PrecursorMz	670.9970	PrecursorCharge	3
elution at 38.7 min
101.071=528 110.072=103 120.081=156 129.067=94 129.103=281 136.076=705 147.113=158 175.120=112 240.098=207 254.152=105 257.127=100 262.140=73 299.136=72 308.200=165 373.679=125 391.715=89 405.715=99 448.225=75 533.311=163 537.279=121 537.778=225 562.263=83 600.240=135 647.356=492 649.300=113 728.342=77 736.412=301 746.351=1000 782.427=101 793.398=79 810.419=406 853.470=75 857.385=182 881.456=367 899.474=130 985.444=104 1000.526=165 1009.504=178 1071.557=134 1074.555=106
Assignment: PPLPQNYAQQQPSNWDK
Estimated confidence: very high
Modified residues: none
Elemental formula: C90H131N25O28
Order not fixed by the main ion series: P1-L3, P4-Q5
Labelled peaks:
- 746.35: y6
- 136.08: imm. Y
- 101.07: imm. Q
- 647.36: b6
- 810.42: b7
- 881.46: b8
- 129.10: y1-H2O
- 857.39: y7-NH3
- 1009.50: b9
- 308.20: b3
- 533.31: b5
- 147.11: y1
- 600.24: PSNWD internal
- 373.68: y6++
- 649.30: y5
- 985.44: y8-NH3
- 782.43: a7
- 257.13: QQ internal
- 562.26: y4
- 793.40: b7-NH3
- 728.34: y6-H2O
- 448.23: y3
- 262.14: y2
- 299.14: PSN internal

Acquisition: The sample was obtained from Saccharomyces cerevisiae. Recorded for this sample: material: mitochondria; genotype: wild type; method: Orbitrap Exploris 480, DDA positive mode. Enzymatic digestion was performed using trypsin. Tandem mass spectra were obtained by HCD.